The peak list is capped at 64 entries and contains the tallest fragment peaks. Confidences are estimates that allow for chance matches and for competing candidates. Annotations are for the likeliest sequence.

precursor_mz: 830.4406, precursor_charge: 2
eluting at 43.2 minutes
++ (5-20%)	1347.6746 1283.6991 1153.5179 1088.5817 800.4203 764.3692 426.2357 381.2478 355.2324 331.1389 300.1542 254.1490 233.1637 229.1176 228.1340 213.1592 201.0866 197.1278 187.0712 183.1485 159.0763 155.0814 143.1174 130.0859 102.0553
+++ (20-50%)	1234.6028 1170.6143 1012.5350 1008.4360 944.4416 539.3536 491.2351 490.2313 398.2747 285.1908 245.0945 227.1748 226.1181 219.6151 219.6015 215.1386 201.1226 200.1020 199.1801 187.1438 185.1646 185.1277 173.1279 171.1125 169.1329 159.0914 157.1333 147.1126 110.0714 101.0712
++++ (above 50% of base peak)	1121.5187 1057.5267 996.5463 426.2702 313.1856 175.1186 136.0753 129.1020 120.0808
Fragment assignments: a2 = 101.07, imm. E = 102.06, y1 = 175.12, b3 = 200.10, a4 = 285.19, b4 = 313.19, int. GALL = 355.23, a5 = 398.27, b5 = 426.27, b6 = 539.35, y7 = 764.37, y9-CH4SO = 944.44, y9 = 1008.44, y10-CH4SO = 1057.53, y10 = 1121.52, y11 = 1234.60
Likeliest peptide: AGALLIIDEVQTGM[Oxidation]GR
Match probability: 90%
Alternative assignments: none in contention
Modified residues: oxidation on M14
Elemental formula: C70H122N20O24S
Explained intensity: 33%
Backbone bonds with an ion: 7 of 15
Order not fixed by the main ion series: A1-A3, D8-E9, V10-G15

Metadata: The protease here was trypsin.